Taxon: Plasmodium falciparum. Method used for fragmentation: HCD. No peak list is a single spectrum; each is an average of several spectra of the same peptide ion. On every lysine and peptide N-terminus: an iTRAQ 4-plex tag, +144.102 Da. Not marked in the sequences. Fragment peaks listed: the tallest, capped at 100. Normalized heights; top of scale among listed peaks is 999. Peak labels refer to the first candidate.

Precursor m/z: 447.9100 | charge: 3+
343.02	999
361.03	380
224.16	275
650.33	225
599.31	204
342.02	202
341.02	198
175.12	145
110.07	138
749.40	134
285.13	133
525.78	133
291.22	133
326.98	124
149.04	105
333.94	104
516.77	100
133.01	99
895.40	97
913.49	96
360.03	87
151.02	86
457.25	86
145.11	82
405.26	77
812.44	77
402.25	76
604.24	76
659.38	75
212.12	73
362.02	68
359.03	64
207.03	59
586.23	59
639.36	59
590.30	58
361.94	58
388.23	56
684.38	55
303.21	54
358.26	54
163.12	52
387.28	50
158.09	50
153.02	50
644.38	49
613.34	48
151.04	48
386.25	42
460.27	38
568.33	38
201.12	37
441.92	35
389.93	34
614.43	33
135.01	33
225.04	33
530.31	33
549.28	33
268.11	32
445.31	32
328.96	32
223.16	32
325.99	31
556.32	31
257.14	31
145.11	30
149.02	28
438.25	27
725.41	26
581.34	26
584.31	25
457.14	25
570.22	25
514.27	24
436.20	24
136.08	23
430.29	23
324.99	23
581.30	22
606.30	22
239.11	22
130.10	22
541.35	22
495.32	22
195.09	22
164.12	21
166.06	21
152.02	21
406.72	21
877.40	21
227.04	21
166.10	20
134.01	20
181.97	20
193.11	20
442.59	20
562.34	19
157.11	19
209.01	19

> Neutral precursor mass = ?
A neutral mass of 1340.708 Da follows from (m/z − 1.00728) × 3.

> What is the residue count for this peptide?
It has 8 residues.

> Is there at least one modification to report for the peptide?
No modifications to list.

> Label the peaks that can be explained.
y_1 (175.12), y_2^2 (224.16), y_3 (562.34), y_4 (725.41), y_5 (812.44), y_5^2 (406.72), y_6 (913.49), y_6^2 (457.25), y_7^2 (525.78), b_6 (895.40), b_7^2 (584.31), y_1-18 (157.11), y_1-17 (158.09), y_2-17 (430.29), y_7-18^2 (516.77), b_4-18 (599.31), b_6-18 (877.40), H immonium (110.07), Y immonium (136.08), intact tag (145.11)

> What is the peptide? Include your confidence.
FHTSYDKR
Match probability: 0.99
Could also be: none close